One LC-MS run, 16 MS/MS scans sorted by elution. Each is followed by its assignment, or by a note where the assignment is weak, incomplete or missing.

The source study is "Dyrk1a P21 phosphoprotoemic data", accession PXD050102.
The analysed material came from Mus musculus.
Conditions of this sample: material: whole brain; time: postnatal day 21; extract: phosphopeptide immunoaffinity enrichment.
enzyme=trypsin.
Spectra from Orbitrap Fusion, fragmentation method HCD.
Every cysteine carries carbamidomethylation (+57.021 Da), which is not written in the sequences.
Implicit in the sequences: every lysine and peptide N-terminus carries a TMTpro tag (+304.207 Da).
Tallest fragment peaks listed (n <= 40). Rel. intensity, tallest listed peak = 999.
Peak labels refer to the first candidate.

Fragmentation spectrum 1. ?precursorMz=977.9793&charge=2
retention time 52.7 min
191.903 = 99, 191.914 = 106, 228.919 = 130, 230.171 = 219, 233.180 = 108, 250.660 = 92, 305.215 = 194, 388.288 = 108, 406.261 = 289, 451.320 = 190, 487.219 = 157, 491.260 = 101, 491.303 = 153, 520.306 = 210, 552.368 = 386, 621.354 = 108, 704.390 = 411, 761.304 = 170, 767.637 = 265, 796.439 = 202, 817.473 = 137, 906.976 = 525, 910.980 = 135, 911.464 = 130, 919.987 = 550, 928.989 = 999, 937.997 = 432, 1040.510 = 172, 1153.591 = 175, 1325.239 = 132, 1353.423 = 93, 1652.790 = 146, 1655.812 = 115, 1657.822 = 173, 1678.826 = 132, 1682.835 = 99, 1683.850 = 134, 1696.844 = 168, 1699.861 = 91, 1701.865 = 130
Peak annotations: 451.320 -> y1 +K; 552.368 -> y2 +T; 796.439 -> y4 +ED; 911.464 -> y5 +D; 1040.510 -> y6 +E; 1153.591 -> y7 +I; 406.261 -> b1 +T; 520.306 -> b2 +N; 621.354 -> b3 +T; 704.390 -> b4-H3PO4; 817.473 -> b5-H3PO4; 928.989 -> precursor-H3PO4++; 305.215 -> whole tag
Match: TNTT(ph)IEDEDTK
Est. probability: 0.98
Alternative assignments: none found
Termini: one end was not made by the enzyme | Order taken from the database: E8-D9

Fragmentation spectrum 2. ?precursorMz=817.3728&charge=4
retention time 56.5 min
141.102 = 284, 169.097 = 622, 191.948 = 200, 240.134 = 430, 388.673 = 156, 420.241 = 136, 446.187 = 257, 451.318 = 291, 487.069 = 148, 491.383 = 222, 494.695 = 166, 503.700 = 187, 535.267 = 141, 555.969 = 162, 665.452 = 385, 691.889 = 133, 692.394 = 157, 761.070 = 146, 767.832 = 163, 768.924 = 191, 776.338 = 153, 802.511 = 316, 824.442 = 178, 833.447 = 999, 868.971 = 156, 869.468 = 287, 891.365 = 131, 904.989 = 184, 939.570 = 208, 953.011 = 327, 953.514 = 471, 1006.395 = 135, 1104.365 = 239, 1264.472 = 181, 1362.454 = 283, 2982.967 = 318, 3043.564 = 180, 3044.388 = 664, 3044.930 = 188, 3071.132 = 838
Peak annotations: 451.318 -> y1 +K; 665.452 -> y3 +TL; 802.511 -> y4 +H; 939.570 -> y5 +H; 691.889 -> y9++; 833.447 -> y12++ +PAD; 555.969 -> y12+++; 868.971 -> y13++ +A; 953.011 -> y15++ +PA; 420.241 -> b1 +D; 535.267 -> b2 +D; 1104.365 -> b7; 1362.454 -> b9 +EE; 824.442 -> y12-H2O++; 776.338 -> b5-H3PO4; 891.365 -> b6-H3PO4; 1006.395 -> b7-H3PO4; 1264.472 -> b9-H3PO4; 141.102 -> int. PA-CO; 169.097 -> int. PA; 240.134 -> int. PAA; 692.394 -> y9++ isotope; 869.468 -> y13++ isotope; 953.514 -> y15++ isotope
Match: DDS(ph)GDDDEEPAAPADNSELHHTLK
Est. probability: 0.99
Alternative assignments: none found
Termini: one end was not made by the enzyme | Order taken from the database: S3-D7, P10-A11, P13-D15, N16-L19, T22-L23

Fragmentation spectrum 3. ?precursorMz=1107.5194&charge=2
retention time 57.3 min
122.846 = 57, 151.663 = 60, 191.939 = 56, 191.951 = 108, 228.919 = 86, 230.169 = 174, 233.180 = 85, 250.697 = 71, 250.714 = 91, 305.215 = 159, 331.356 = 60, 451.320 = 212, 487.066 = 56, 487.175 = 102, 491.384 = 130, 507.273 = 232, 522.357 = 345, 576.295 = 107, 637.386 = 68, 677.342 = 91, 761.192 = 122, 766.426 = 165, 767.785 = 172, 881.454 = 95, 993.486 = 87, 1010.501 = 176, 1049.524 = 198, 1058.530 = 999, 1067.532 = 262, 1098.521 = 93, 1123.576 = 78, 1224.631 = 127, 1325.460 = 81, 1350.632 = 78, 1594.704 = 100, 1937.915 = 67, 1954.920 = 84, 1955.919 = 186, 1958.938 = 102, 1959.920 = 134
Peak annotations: 451.320 -> y1 +K; 522.357 -> y2 +A; 637.386 -> y3 +D; 766.426 -> y4 +E; 881.454 -> y5 +D; 1010.501 -> y6 +E; 1123.576 -> y7 +I; 1224.631 -> y8 +T; 507.273 -> b2 +SD; 576.295 -> b3-H3PO4; 677.342 -> b4-H3PO4; 993.486 -> b7-H3PO4; 1350.632 -> b10-H3PO4; 1594.704 -> b12-H3PO4; 1058.530 -> precursor-H3PO4++; 1098.521 -> precursor-H2O++; 305.215 -> whole tag
Match: SDS(ph)TNTTIEDEDAK
Est. probability: 0.75
Alternative assignments: SDST(ph)NTTIEDEDAK - 0.15; SDSTNT(ph)TIEDEDAK - 0.05
Positional isomers that this scan does not fully resolve.

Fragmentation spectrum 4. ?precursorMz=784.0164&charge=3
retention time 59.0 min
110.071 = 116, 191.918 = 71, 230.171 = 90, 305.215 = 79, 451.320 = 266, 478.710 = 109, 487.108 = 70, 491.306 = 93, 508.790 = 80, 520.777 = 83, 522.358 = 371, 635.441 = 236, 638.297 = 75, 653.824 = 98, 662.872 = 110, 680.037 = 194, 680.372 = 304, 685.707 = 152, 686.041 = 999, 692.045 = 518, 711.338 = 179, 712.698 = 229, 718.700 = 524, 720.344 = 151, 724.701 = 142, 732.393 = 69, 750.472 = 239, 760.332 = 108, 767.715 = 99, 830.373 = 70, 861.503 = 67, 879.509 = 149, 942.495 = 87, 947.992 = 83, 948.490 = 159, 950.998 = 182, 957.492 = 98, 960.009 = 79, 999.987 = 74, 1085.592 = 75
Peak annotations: 451.320 -> y1 +K; 522.358 -> y2 +A; 635.441 -> y3 +L; 750.472 -> y4 +D; 879.509 -> y5 +E; 508.790 -> y6++ +H; 830.373 -> b4; 861.503 -> y5-H2O; 1085.592 -> y7-H3PO4; 732.393 -> b4-H3PO4; 478.710 -> b6-H3PO4++; 110.071 -> imm H; 305.215 -> whole tag
Match: RS(ph)SDGS(ph)LS(ph)HEDLAK
Est. probability: 0.55
Alternative assignments: RSS(ph)DGS(ph)LS(ph)HEDLAK - 0.30
Positional isomers that this scan does not fully resolve.

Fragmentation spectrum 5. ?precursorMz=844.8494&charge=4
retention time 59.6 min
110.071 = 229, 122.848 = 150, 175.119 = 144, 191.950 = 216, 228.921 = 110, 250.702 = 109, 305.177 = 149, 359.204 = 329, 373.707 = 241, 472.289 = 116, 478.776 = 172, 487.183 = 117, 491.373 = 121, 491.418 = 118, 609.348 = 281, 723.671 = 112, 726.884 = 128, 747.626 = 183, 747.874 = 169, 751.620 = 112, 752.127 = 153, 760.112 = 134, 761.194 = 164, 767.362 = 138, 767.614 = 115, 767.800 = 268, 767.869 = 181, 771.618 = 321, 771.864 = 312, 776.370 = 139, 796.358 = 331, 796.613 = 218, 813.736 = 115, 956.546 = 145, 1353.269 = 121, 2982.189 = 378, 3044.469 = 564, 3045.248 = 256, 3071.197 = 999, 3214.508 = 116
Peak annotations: 175.119 -> y1 +R; 359.204 -> y3 +PS; 472.289 -> y4 +I; 609.348 -> y5 +H; 305.177 -> y5++; 373.707 -> y6++ +H; 956.546 -> y8 +PI; 478.776 -> y8++; 110.071 -> imm H
Match: S(ph)GS(ph)GSVGNGS(ph)SRYSPSQNS(ph)PIHHIPSR
Est. probability: 0.15
Alternative assignments: S(ph)GSGS(ph)VGNGS(ph)SRYSPSQNS(ph)PIHHIPSR - 0.10; S(ph)GS(ph)GS(ph)VGNGSSRYSPSQNS(ph)PIHHIPSR - 0.10; SGS(ph)GS(ph)VGNGS(ph)SRYSPSQNS(ph)PIHHIPSR - 0.10; something unlisted - 0.55
Positional isomers that this scan does not fully resolve.

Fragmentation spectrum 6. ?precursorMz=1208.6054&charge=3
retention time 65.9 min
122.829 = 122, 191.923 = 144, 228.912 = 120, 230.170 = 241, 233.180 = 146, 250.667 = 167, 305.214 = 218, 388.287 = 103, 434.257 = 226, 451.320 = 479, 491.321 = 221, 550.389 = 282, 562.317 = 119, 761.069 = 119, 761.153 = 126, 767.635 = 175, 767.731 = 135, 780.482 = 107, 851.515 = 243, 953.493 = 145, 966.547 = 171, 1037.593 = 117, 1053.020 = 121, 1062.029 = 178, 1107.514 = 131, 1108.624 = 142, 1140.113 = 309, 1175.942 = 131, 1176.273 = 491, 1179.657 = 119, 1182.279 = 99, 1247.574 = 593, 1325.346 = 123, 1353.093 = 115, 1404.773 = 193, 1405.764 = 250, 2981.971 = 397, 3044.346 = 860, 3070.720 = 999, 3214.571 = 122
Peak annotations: 451.320 -> y1 +K; 550.389 -> y2 +V; 780.482 -> y4 +TE; 851.515 -> y5 +A; 966.547 -> y6 +D; 1037.593 -> y7 +A; 1108.624 -> y8 +A; 1179.657 -> y9 +A; 1404.773 -> y11 +PQ; 1140.113 -> y16++; 434.257 -> b1 +E; 562.317 -> b3 +GA; 1107.514 -> b8; 1247.574 -> b10-H3PO4; 953.493 -> b13-H3PO4++; 1175.942 -> precursor-H3PO4+++; 305.214 -> whole tag; 1176.273 -> precursor-H3PO4+++ isotope
Match: EGAGTEEEGT(ph)PKESEPQAAADATEVK
Est. probability: 0.85
Alternative assignments: EGAGT(ph)EEEGTPKESEPQAAADATEVK - 0.10
Positional isomers that this scan does not fully resolve.
Termini: one end was not made by the enzyme | Order taken from the database: G2-A3, G4-E8, G9-T10, P11-E15, P16-Q17, T23-E24

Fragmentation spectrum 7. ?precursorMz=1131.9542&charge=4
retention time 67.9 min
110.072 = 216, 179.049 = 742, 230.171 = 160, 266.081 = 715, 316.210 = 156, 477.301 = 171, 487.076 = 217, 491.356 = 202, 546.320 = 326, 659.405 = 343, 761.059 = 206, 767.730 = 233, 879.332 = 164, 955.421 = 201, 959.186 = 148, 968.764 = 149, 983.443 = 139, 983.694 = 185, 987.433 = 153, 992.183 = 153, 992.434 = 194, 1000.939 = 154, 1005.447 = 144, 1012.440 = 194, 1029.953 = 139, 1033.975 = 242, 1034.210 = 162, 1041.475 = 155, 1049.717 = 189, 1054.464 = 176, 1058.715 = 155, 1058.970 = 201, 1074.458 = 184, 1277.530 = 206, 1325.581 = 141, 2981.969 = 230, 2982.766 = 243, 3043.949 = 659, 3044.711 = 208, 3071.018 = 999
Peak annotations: 179.049 -> y1 +C; 266.081 -> y2 +S; 879.332 -> y7; 1277.530 -> y11; 477.301 -> b2 +TA; 1005.447 -> b16++; 546.320 -> b3-H3PO4; 659.405 -> b4-H3PO4; 110.072 -> imm H
Match: TAS(ph)LTS(ph)ASSVDGSRPQPCAHS(ph)DSSEGMGQVNHTM(ox)EVSC
Est. probability: 0.10
Alternative assignments: TAS(ph)LTSAS(ph)SVDGSRPQPCAHS(ph)DSSEGMGQVNHTM(ox)EVSC - 0.10; TAS(ph)LTSASS(ph)VDGSRPQPCAHS(ph)DSSEGMGQVNHTM(ox)EVSC - 0.05; TAS(ph)LTSASSVDGS(ph)RPQPCAHS(ph)DSSEGMGQVNHTM(ox)EVSC - 0.05; something unlisted - 0.70
Positional isomers that this scan does not fully resolve.

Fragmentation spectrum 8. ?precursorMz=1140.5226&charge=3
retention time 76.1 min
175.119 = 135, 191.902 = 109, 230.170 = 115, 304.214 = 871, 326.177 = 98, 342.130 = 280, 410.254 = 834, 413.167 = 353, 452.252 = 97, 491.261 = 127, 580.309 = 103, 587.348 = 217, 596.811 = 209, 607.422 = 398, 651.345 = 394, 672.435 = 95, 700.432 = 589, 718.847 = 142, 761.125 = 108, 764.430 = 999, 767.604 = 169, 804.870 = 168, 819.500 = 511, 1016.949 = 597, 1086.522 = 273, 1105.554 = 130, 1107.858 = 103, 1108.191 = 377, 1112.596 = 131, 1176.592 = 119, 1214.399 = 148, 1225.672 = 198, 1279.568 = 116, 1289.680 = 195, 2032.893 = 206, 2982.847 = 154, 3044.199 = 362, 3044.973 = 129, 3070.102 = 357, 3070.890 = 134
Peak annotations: 175.119 -> y1 +R; 607.422 -> y2 +K; 304.214 -> y2++; 819.500 -> y4 +PD; 410.254 -> y4++; 596.811 -> y7++ +EED; 718.847 -> y9++ +ED; 804.870 -> y11++ +GD; 452.252 -> b1 +M(ox); 580.309 -> b2 +Q; 651.345 -> b3 +A; 764.430 -> b4 +I; 1105.554 -> b7 +PED; 1176.592 -> b8 +A; 1289.680 -> b9 +I; 2032.893 -> y15-H3PO4; 1016.949 -> y15-H3PO4++; 1279.568 -> y20-H3PO4++; 587.348 -> b3-CH4SO; 700.432 -> b4-CH4SO; 1112.596 -> b8-CH4SO; 1225.672 -> b9-CH4SO; 1107.858 -> precursor-H3PO4+++; 342.130 -> int. PED; 413.167 -> int. PEDA; 1108.191 -> precursor-H3PO4+++ isotope
Match: M(ox)QAIPEDAIPEES(ph)GDEDEEDPDKR
Est. probability: 0.99
Alternative assignments: none found
Termini: one end was not made by the enzyme | Order taken from the database: P5-D7, P10-S13, G14-D15, E16-D17, E18-D20, P21-D22

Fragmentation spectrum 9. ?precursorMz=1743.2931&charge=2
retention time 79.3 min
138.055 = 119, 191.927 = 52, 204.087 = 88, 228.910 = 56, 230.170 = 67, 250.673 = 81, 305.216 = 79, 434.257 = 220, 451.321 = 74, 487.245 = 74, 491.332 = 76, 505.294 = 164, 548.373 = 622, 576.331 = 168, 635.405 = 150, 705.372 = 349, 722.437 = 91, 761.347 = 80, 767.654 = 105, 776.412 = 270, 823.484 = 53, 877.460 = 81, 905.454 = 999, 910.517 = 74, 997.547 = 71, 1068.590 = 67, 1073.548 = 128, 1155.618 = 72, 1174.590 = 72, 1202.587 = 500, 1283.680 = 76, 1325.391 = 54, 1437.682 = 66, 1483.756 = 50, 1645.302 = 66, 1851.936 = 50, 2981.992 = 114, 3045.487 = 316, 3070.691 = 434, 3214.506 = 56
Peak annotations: 451.321 -> y1 +K; 548.373 -> y2 +P; 635.405 -> y3 +S; 722.437 -> y4 +S; 823.484 -> y5 +T; 910.517 -> y6 +S; 997.547 -> y7 +S; 1068.590 -> y8 +A; 1155.618 -> y9 +S; 1283.680 -> y11 +GA; 1483.756 -> y13 +AE; 1851.936 -> y17; 434.257 -> b1 +E; 505.294 -> b2 +A; 576.331 -> b3 +A; 705.372 -> b4 +E; 776.412 -> b5 +A; 905.454 -> b6 +E; 1073.548 -> b8 +PA; 1202.587 -> b9 +E; 877.460 -> a6; 1174.590 -> a9; 305.216 -> whole tag
Match: EAAEAEPAEPS(ph)S(ph)PAAEAEGASASSTSSPK with an M+1 precursor
Est. probability: 0.99
Alternative assignments: none found
Order taken from the database: P7-A8, P10-S12, P13-E16, A17-E18, G19-A20

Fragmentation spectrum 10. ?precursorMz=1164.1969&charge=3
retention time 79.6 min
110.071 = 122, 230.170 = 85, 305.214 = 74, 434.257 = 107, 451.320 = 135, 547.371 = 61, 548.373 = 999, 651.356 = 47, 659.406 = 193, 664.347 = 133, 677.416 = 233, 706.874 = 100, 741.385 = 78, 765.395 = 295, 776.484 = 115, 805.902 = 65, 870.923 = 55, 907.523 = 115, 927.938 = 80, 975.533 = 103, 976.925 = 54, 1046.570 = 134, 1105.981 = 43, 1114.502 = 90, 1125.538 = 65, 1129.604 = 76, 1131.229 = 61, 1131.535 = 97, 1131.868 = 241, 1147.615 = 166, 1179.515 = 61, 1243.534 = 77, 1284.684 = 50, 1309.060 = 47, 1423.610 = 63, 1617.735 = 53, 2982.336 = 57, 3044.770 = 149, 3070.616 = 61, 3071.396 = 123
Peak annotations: 451.320 -> y1 +K; 548.373 -> y2 +P; 677.416 -> y3 +E; 776.484 -> y4 +V; 907.523 -> y5 +M; 434.257 -> b1 +E; 664.347 -> b3 +TQ(deam); 976.925 -> b14++; 659.406 -> y3-H2O; 1129.604 -> b8-H3PO4; 741.385 -> b11-H3PO4++; 805.902 -> b12-H3PO4++; 927.938 -> b14-H3PO4++; 1114.502 -> b17-H3PO4++; 1243.534 -> b19-H3PO4++; 1309.060 -> b20-H3PO4++; 1131.535 -> precursor-H3PO4+++; 110.071 -> imm H; 305.214 -> whole tag; 1131.868 -> precursor-H3PO4+++ isotope
Match: ETQ(deam)T(ph)PLATHQSEEDEEDEEMVEPK
Est. probability: 0.90
Alternative assignments: none found
Order taken from the database: T2-Q3, T4-D14, E15-E19

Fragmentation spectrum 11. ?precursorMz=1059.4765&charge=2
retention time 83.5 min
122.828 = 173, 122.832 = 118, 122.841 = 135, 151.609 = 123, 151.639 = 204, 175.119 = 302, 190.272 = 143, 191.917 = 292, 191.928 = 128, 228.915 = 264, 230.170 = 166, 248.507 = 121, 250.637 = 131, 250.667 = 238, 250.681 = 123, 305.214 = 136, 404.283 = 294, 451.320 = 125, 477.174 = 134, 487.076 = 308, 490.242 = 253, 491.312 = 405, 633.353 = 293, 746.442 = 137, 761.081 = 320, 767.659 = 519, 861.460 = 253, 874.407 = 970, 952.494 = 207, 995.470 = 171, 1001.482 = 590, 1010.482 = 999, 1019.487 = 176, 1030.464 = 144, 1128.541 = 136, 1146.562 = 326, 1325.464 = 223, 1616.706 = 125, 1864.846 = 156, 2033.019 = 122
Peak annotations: 175.119 -> y1 +R; 490.242 -> y3 +WE; 874.407 -> y7; 404.283 -> b1 +V; 633.353 -> b3 +ND; 746.442 -> b4 +I; 861.460 -> b5 +D; 1030.464 -> y9-H3PO4; 1146.562 -> b8-H3PO4; 1010.482 -> precursor-H3PO4++; 305.214 -> whole tag
Match: VNDIDESS(ph)PGTEWER
Est. probability: 0.75
Alternative assignments: VNDIDES(ph)SPGTEWER - 0.25
Positional isomers that this scan does not fully resolve.

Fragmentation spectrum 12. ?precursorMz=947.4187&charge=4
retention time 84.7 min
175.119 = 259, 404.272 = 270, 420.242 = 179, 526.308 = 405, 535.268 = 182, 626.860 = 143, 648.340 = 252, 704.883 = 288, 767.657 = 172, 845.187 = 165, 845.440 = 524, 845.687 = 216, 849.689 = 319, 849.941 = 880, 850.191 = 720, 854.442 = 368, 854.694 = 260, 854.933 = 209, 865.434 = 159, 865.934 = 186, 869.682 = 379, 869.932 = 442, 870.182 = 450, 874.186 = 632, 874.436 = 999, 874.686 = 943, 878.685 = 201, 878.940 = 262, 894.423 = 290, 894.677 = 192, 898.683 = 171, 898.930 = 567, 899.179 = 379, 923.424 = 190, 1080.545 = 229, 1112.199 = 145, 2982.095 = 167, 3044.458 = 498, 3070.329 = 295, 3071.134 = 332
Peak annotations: no ion series assigned
Match: no peptide assigned

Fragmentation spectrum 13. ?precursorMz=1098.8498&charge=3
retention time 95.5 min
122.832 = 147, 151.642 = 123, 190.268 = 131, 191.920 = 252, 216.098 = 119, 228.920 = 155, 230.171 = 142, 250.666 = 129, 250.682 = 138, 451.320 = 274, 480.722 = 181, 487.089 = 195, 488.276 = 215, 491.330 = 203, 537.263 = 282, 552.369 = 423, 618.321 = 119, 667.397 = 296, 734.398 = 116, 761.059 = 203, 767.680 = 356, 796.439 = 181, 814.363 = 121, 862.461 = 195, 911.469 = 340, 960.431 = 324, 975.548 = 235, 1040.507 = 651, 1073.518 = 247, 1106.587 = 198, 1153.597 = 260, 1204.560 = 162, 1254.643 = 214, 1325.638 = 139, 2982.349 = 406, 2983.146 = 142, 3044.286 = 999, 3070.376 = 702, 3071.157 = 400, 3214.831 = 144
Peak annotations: 451.320 -> y1 +K; 552.369 -> y2 +T; 667.397 -> y3 +D; 796.439 -> y4 +E; 911.469 -> y5 +D; 1040.507 -> y6 +E; 1153.597 -> y7 +I; 1254.643 -> y8 +T; 960.431 -> b6; 1073.518 -> b7 +L; 1204.560 -> b8 +M; 734.398 -> b5-H3PO4; 814.363 -> b5-H2O; 862.461 -> b6-H3PO4; 975.548 -> b7-H3PO4; 1106.587 -> b8-H3PO4; 216.098 -> int. TN
Match: S(ph)SSSVQLMESSESTNTTIEDEDTK with an M+1 precursor
Est. probability: 0.55
Alternative assignments: SSS(ph)SVQLMESSESTNTTIEDEDTK with an M+1 precursor - 0.20; SS(ph)SSVQLMESSESTNTTIEDEDTK with an M+1 precursor - 0.15; SSSS(ph)VQLMESSESTNTTIEDEDTK with an M+1 precursor - 0.05
Positional isomers that this scan does not fully resolve.

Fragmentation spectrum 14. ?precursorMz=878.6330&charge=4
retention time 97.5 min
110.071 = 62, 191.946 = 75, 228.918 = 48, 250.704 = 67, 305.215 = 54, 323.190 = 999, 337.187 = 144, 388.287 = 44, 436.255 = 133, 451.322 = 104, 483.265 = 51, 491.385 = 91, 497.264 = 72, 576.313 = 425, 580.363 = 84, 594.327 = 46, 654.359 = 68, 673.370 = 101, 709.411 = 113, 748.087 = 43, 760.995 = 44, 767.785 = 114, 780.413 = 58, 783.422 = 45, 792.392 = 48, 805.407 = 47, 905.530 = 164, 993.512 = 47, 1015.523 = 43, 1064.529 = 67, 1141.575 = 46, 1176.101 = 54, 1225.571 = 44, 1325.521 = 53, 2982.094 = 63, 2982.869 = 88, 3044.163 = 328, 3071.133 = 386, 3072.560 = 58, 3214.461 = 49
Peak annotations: 451.322 -> y1 +K; 580.363 -> y2 +E; 709.411 -> y3 +E; 905.530 -> y5 +PV; 436.255 -> b1 +M; 1064.529 -> y16-H3PO4++; 576.313 -> b3-H3PO4; 673.370 -> b4-H3PO4; 3044.163 -> b24-NH3; 110.071 -> imm H; 305.215 -> whole tag
Match: MAS(ph)PPPS(ph)GPPSAAHT(ph)PFHQS(ph)PVEEK
Est. probability: 0.45
Alternative assignments: MAS(ph)PPPSGPPS(ph)AAHT(ph)PFHQS(ph)PVEEK - 0.25; MAS(ph)PPPS(ph)GPPS(ph)AAHTPFHQS(ph)PVEEK - 0.15; something unlisted - 0.15
Positional isomers that this scan does not fully resolve.

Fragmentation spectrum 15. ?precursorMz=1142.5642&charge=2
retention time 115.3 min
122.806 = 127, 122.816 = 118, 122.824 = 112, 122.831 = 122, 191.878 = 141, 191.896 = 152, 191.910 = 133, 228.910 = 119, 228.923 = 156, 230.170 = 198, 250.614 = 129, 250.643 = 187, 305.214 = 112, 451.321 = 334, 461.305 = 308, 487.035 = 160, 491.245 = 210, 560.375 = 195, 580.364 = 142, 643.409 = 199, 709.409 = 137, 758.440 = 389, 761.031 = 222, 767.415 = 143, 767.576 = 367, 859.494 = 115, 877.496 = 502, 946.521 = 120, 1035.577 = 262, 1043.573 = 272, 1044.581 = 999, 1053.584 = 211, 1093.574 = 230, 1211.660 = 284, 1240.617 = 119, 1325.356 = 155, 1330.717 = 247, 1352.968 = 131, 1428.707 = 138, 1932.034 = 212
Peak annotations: 451.321 -> y1 +K; 580.364 -> y2 +E; 709.409 -> y3 +E; 877.496 -> y5 +PA; 1428.707 -> y10; 461.305 -> b2 +GV; 560.375 -> b3 +V; 1240.617 -> b9; 859.494 -> y5-H2O; 946.521 -> y6-H3PO4; 1330.717 -> y10-H3PO4; 643.409 -> b4-H3PO4; 758.440 -> b5-H3PO4; 1043.573 -> b8-H3PO4; 1093.574 -> precursor-H3PO4++; 305.214 -> whole tag
Match: GVVT(ph)N(deam)GLDVS(ph)PAEEK
Est. probability: 0.90
Alternative assignments: none found
Order taken from the database: G1-V2, T4-N5, G6-V9, P11-A12

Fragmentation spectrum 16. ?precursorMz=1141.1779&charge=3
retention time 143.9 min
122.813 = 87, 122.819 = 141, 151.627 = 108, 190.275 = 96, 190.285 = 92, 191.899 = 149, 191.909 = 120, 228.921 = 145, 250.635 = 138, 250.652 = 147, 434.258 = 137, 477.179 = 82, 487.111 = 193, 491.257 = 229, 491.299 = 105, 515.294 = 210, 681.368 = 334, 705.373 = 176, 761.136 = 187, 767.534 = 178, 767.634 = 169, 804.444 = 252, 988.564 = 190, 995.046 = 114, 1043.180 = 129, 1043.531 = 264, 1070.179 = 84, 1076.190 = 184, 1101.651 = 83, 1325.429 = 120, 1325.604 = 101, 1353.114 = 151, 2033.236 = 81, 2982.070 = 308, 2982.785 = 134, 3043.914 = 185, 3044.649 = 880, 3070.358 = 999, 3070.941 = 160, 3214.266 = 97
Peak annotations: 515.294 -> y5; 434.258 -> b1 +E; 705.373 -> b4 +VGD; 804.444 -> b5 +V; 988.564 -> b7 +IA; 1101.651 -> b8 +L; 681.368 -> y7-H3PO4
Match: EVGDVIALS(ph)DIS(ph)PSGAADHSQEPS(ph)PVGSR
Est. probability: 0.30
Alternative assignments: EVGDVIALSDIS(ph)PSGAADHS(ph)QEPS(ph)PVGSR - 0.20; EVGDVIALSDIS(ph)PS(ph)GAADHSQEPS(ph)PVGSR - 0.15; EVGDVIALS(ph)DISPSGAADHS(ph)QEPS(ph)PVGSR - 0.10; something unlisted - 0.25
Positional isomers that this scan does not fully resolve.